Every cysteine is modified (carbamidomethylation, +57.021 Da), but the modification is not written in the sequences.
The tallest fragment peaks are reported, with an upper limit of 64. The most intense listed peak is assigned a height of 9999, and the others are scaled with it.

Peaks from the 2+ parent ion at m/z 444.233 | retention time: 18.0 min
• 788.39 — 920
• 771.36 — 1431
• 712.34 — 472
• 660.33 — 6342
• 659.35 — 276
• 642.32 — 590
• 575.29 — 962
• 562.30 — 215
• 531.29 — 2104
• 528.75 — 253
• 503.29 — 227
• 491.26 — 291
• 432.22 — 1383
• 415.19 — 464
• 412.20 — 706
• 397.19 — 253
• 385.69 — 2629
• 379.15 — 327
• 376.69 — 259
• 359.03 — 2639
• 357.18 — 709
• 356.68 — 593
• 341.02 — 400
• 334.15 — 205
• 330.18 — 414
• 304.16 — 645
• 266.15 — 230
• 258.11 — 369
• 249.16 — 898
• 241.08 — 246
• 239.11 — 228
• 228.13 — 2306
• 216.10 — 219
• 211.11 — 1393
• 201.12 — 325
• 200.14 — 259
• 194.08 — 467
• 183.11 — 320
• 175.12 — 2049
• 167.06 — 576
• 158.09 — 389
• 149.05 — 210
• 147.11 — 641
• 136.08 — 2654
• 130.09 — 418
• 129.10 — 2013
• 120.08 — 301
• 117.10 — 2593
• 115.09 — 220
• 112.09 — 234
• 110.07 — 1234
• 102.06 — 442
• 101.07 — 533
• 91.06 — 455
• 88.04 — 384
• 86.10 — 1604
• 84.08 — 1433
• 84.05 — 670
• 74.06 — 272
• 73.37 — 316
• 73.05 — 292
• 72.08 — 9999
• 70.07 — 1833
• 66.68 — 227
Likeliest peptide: VQEVQER 99%
Elemental formula: C36H62N12O14
Calculated mass: 886.4508 Da
Cleavages seen: 6 of 6
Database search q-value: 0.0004
Residues the ladder does not order: none
Peaks accounted for:
• 788.39 — 920 "y6+"
• 771.36 — 1431 "y6-NH3+"
• 712.34 — 472 "?"
• 660.33 — 6342 "y5+"
• 659.35 — 276 "?"
• 642.32 — 590 "y5-H2O+"
• 575.29 — 962 "?"
• 562.30 — 215 "?"
• 531.29 — 2104 "y4+"
• 528.75 — 253 "?"
• 503.29 — 227 "?"
• 491.26 — 291 "?"
• 432.22 — 1383 "y3+"
• 415.19 — 464 "y3-NH3+"
• 412.20 — 706 "?"
• 397.19 — 253 "?"
• 385.69 — 2629 "y6-H2O++"
• 379.15 — 327 "?"
• 376.69 — 259 "?"
• 359.03 — 2639 "?"
• 357.18 — 709 "b3+"
• 356.68 — 593 "?"
• 341.02 — 400 "?"
• 334.15 — 205 "?"
• 330.18 — 414 "?"
• 304.16 — 645 "y2+"
• 266.15 — 230 "y4++"
• 258.11 — 369 "int QE"
• 249.16 — 898 "?"
• 241.08 — 246 "?"
• 239.11 — 228 "?"
• 228.13 — 2306 "b2+"
• 216.10 — 219 "?"
• 211.11 — 1393 "b2-NH3+"
• 201.12 — 325 "?"
• 200.14 — 259 "a2+"
• 194.08 — 467 "?"
• 183.11 — 320 "?"
• 175.12 — 2049 "y1+"
• 167.06 — 576 "?"
• 158.09 — 389 "y1-NH3+"
• 149.05 — 210 "?"
• 147.11 — 641 "?"
• 136.08 — 2654 "?"
• 130.09 — 418 "?"
• 129.10 — 2013 "?"
• 120.08 — 301 "?"
• 117.10 — 2593 "?"
• 115.09 — 220 "?"
• 112.09 — 234 "R-NH3 immonium"
• 110.07 — 1234 "?"
• 102.06 — 442 "E immonium"
• 101.07 — 533 "Q immonium"
• 91.06 — 455 "?"
• 88.04 — 384 "?"
• 86.10 — 1604 "?"
• 84.08 — 1433 "?"
• 84.05 — 670 "E-H2O immonium"
• 74.06 — 272 "?"
• 73.37 — 316 "?"
• 73.05 — 292 "?"
• 72.08 — 9999 "V immonium"
• 70.07 — 1833 "?"
• 66.68 — 227 "?"

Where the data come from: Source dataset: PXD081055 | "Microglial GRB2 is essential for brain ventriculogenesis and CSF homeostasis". The origin of the sample is Mus musculus. Experimental condition: material: whole brain; genotype: microglia-specific Grb2 knockout (Cx3cr1-Cre Grb2 fl/fl); health: hydrocephalus. The proteins had been digested by trypsin. Tandem mass spectra were obtained on Q Exactive Plus by means of HCD fragmentation.